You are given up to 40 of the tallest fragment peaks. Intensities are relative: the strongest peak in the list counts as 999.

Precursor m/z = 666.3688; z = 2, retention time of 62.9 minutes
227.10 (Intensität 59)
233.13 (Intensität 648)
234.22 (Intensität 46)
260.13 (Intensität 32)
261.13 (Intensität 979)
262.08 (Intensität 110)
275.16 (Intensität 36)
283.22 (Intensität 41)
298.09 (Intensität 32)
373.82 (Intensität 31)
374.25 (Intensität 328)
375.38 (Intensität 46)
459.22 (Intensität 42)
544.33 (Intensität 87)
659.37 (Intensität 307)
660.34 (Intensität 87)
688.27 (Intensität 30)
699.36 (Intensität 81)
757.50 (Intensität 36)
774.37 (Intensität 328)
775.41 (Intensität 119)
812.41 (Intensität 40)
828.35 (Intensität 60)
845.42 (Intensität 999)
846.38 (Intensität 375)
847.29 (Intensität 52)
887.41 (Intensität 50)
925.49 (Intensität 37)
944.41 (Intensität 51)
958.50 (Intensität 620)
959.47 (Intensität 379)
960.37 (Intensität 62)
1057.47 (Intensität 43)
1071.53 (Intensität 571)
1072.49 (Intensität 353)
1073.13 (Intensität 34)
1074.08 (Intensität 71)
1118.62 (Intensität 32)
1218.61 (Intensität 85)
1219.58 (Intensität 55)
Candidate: IFLIADDRIQGA [almost certain]
Modified residues: none
Formula: C60H98N16O18
Precursor mass error: -1.1 ppm
Matched intensity: 89%
Bond coverage: 9 of 11
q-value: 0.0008
Neutral mass: 1330.723 Da
Order taken from the database: Q10-A12
Identified fragments: y8 = 845.42 | b2 = 261.13 | a2 = 233.13 | y9 = 958.50 | y10 = 1071.53 | y9 iso1 = 959.47 | y8 iso1 = 846.38 | y10 iso1 = 1072.49 | y7 = 774.37 | b3 = 374.25 | y6 = 659.37 | y7 iso1 = 775.41 | y6 iso1 = 660.34 | y5 = 544.33 | y11 = 1218.61 | y8-NH3 = 828.35 | y11 iso1 = 1219.58 | b8 = 944.41 | b3 iso1 = 375.38 | b9 = 1057.47 | a4 = 459.22 | y7-NH3 = 757.50 | y3 = 275.16

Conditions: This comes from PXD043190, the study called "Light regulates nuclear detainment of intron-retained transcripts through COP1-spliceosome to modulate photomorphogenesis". Source species: Arabidopsis thaliana. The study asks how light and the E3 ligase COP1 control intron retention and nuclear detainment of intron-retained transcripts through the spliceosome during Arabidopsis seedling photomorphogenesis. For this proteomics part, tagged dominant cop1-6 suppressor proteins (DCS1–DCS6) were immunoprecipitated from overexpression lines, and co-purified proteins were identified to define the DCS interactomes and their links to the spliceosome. Experimental condition: genotype: DCS6 overexpression (YFP tag); treatment: immunoprecipitation bait DCS6 (YFP tag). Digestion: trypsin. MS2 spectra: HCD, acquired on Orbitrap Fusion. Low-resolution MS/MS; allow 0.5 m/z on fragment masses.